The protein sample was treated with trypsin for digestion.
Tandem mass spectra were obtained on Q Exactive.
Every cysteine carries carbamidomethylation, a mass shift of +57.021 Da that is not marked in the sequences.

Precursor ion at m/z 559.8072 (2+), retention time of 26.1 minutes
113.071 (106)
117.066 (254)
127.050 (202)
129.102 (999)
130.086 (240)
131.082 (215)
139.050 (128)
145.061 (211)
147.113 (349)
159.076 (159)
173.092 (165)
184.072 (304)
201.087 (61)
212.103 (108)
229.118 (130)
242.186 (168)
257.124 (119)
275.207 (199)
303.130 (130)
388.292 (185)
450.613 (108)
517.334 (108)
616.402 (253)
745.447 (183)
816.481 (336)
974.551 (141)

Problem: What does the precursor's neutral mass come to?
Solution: The calculation (m/z − 1.00728) × 2 returns 1117.600 Da.

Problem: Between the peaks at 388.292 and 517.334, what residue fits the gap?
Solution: gap=129.042; residue=glutamate (E); residue mass=129.043

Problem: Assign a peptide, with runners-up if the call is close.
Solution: GSGTAEVELKK
Certainty: 99%

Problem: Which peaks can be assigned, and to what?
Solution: 117.066 a2+, 127.050 b2-H2O+, 129.102 y1-H2O+, 130.086 y1-NH3+, 131.082 internal-GT-CO, 145.061 b2+, 147.113 y1+, 159.076 internal-GT, 173.092 internal-TA, 184.072 b3-H2O+, 201.087 internal-AE, 229.118 internal-EV, 242.186 internal-LK, 275.207 y2+, 303.130 b4+, 388.292 y3+, 517.334 y4+, 616.402 y5+, 745.447 y6+, 816.481 y7+, 974.551 y9+